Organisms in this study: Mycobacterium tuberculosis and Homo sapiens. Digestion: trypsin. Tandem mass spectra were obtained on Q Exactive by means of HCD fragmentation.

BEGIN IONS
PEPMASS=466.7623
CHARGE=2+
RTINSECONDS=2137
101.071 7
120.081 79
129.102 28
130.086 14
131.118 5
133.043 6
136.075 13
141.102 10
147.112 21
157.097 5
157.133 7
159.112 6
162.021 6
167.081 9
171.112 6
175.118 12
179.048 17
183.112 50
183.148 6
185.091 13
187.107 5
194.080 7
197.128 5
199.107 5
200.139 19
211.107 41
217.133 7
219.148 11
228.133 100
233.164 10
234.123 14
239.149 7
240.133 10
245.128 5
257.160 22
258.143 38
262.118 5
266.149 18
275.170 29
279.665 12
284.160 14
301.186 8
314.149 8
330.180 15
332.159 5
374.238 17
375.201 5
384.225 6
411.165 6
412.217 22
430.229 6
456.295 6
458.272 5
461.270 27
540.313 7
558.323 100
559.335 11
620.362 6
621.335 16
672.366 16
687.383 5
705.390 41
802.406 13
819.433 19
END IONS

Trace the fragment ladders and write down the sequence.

The precursor m/z of 466.7623 at charge 2+ translates to a neutral mass of 931.510 Da.

y ladder from the C-terminus, baseline water + proton = 19.018:
y1 147.112: +128.094 = K
y2 275.170: +128.058 = Q
y3 374.238: +99.068 = V
y4 461.270: +87.032 = S
y5 558.323: +97.053 = P
y6 705.390: +147.067 = F
y7 819.433: +114.043 = N
Step from the last y ion to MH+: 113.08 = L/I

b series from the N-terminal end, starting value H+ (1.007):
b2 228.133: +227.126 = a mass that would fit A + R, or L/I + N, or Q + V
b3 375.201: +147.068 = F

With a calculated mass of 931.513 Da, LNFPSVQK is the matched peptide. The masses do not tell L from I, so that choice is not read from the ladders.

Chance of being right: 99%
Marked peaks: 101.07 immonium Q, 120.08 immonium F, 129.10 y1-H2O, 130.09 y1-NH3, 147.11 y1, 157.10 int. PS-CO, 159.11 int. SV-CO, 167.08 int. PS-H2O, 185.09 int. PS, 187.11 int. SV, 200.14 a2, 211.11 b2-NH3, 217.13 int. FP-CO, 228.13 b2, 234.12 int. NF-CO, 245.13 int. FP, 257.16 y2-H2O, 258.14 y2-NH3, 262.12 int. NF, 266.15 int. PSV-H2O, 275.17 y2, 279.67 y5^2+, 284.16 int. PSV, 314.15 int. FPS-H2O, 332.16 int. FPS, 374.24 y3, 375.20 b3, 412.22 int. PSVQ, 461.27 y4, 540.31 y5-H2O, 558.32 y5, 687.38 y6-H2O, 705.39 y6, 802.41 y7-NH3, 819.43 y7